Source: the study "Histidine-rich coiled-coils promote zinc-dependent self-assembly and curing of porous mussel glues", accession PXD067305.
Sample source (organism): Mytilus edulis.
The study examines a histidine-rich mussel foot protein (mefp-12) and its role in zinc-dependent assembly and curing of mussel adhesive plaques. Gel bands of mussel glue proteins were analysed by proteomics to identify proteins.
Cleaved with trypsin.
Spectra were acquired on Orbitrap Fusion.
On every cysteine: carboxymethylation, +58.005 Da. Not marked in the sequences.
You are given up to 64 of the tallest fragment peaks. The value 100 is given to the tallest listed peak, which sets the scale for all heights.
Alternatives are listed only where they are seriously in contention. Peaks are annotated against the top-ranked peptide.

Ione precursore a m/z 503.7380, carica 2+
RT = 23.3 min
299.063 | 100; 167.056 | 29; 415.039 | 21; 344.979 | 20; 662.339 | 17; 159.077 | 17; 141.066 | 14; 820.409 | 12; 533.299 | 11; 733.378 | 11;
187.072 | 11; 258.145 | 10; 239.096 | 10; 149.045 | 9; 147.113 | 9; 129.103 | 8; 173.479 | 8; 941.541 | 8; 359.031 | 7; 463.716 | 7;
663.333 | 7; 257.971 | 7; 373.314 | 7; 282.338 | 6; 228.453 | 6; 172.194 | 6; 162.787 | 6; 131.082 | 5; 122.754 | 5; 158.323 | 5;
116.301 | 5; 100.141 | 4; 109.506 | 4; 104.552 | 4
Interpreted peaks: y1 at 147.113; y5 at 533.299; y6 at 662.339; y7 at 733.378; y8 at 820.409; b2 at 187.072; y1-H2O at 129.103; y5-H2O++ at 258.145; a2 at 159.077
Possible peptides: {"ADSAEGSLQ[Deamidated]K": 0.95}
Elemental formula: C40H67N11O19
Intensity explained: 25%
Bond coverage: 5 of 9
Stretches of unproven order: A1-D2, G6-Q9